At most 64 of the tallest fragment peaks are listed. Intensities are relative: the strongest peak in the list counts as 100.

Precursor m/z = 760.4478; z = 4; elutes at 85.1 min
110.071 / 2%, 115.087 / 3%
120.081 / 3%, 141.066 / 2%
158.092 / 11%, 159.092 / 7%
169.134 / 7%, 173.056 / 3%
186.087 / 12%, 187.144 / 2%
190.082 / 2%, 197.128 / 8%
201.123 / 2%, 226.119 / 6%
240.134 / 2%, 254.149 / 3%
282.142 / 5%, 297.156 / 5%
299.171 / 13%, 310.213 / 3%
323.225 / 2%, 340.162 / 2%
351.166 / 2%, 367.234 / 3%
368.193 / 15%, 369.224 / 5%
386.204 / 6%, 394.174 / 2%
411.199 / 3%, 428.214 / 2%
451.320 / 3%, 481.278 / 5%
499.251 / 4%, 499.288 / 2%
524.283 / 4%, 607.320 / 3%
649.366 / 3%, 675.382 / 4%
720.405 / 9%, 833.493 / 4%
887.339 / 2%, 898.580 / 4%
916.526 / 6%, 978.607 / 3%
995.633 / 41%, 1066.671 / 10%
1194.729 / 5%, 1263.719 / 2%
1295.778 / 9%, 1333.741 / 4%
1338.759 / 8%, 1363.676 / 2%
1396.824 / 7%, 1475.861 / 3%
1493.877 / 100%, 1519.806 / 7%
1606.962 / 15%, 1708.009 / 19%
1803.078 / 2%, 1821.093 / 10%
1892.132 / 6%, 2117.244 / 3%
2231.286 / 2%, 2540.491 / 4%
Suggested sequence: NAISLPVIGGPQALTLPTTQAPPK[+304.2071]PPR
How sure: 99%
Mods: a TMTpro tag on K24 | Elemental formula: C132[13C]7H233N35[15N]2O38 | Bond coverage: 18 of 26 | Neutral mass: 3037.762 Da
Interpreted peaks: y3 +PPR = 369.224, y5 +PK[+304.2071] = 898.580, y6 +P = 995.633, y7 +A = 1066.671, y8 +Q = 1194.729, y9 +T = 1295.778, y10 +T = 1396.824, y11 +P = 1493.877, y12 +L = 1606.962, y13 +T = 1708.009, y14 +L = 1821.093, y15 +A = 1892.132, y17 +PQ = 2117.244, y19 +GG = 2231.286, y22 +PVI = 2540.491, b2 +NA = 186.087, b3 +I = 299.171, b4 +S = 386.204, b5 +L = 499.288, y6-NH3 = 978.607, y11-H2O = 1475.861, y14-H2O = 1803.078, b3-NH3 = 282.142, b4-H2O = 368.193, b5-H2O = 481.278, a2 = 158.092, int PV-CO = 169.134, int PV = 197.128, int IS = 201.123, int PQ = 226.119, int PQA = 297.156, int LPV = 310.213, int GGPQ = 340.162, int PVIG = 367.234, int PTTQ = 428.214, int PTTQA = 499.251

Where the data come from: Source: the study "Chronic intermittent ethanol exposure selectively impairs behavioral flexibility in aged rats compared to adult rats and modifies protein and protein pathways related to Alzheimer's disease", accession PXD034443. The specimen is from Rattus norvegicus. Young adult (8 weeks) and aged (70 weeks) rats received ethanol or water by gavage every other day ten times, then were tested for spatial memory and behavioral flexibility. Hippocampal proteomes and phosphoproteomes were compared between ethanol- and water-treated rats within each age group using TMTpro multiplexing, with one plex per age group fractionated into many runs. Conditions of this sample: material: hippocampus; time: young adult (8 weeks old at start); tmt mix: ethanol gavage and water gavage rats; fraction: 13. The proteins had been digested by trypsin. The instrument was Q Exactive HF.